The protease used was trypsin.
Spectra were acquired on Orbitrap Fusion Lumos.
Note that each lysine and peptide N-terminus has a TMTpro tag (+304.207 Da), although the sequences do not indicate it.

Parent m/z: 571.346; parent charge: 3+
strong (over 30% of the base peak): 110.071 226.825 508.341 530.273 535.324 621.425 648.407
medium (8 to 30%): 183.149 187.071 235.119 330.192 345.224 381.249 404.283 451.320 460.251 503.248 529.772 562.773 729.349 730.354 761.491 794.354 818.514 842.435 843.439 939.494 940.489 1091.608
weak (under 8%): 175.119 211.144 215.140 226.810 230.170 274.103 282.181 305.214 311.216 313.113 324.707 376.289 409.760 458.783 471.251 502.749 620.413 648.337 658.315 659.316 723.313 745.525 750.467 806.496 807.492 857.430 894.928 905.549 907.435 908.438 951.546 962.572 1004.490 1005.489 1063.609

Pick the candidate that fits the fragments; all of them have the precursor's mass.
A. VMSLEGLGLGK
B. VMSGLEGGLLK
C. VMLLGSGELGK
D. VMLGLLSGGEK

Answer: C
In terms of matched b and y ions, the counts are 7 for A, 3 for B, 15 for C and 5 for D.

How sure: 99%
Matched peaks: 187.071: int GE, 274.103: int SGE, 305.214: cleaved tag, 311.216: y3++, 376.289: a1+, 404.283: b1+, 451.320: y1+, 508.341: y2+, 535.324: b2+, 620.413: a3+, 621.425: y3+, 648.407: b3+, 750.467: y4+, 761.491: b4+, 807.492: y5+, 818.514: b5+, 905.549: b6+, 951.546: y7+, 962.572: b7+, 1063.609: a8+, 1091.608: b8+